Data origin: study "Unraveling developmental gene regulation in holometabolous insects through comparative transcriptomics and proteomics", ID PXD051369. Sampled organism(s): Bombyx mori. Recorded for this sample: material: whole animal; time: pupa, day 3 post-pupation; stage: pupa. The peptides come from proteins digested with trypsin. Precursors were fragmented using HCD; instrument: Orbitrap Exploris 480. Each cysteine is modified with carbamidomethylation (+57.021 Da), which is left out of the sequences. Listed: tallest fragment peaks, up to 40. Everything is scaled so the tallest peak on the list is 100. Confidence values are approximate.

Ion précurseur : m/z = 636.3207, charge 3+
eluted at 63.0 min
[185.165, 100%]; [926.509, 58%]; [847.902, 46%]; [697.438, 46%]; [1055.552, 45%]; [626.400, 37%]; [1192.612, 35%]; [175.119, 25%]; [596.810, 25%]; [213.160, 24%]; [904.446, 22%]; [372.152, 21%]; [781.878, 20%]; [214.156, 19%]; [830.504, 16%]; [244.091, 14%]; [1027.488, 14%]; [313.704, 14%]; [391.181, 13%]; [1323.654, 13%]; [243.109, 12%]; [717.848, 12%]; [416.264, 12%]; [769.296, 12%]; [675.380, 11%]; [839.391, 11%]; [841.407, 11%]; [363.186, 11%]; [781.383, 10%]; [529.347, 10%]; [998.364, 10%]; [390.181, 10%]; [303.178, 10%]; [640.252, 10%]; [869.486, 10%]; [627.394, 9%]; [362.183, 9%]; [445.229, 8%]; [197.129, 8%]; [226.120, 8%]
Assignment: VLDQQMHEGGDAPLLQR [high]
PTMs: none; Monoisotopic mass: 1905.9367 Da; Explained intensity: 75%; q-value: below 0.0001; Precursor neutral mass: 1905.940 Da; Order not fixed by the main ion series: D3-Q5, G10-D11
Marked peaks: y1 175.119, a2 185.165, b2 213.160, y2 303.178, y5²⁺ 313.704, int. DQQ 372.152, y3 416.264, y4 529.347, y11²⁺ 596.810, y5 626.400, y6 697.438, y13-NH3²⁺ 717.848, y14-H2O²⁺ 781.383, y14-NH3²⁺ 781.878, y15-NH3²⁺ 839.391, y15²⁺ 847.902, y8 869.486, y16²⁺ 904.446, y9 926.509, y10 1055.552, y11 1192.612, y12 1323.654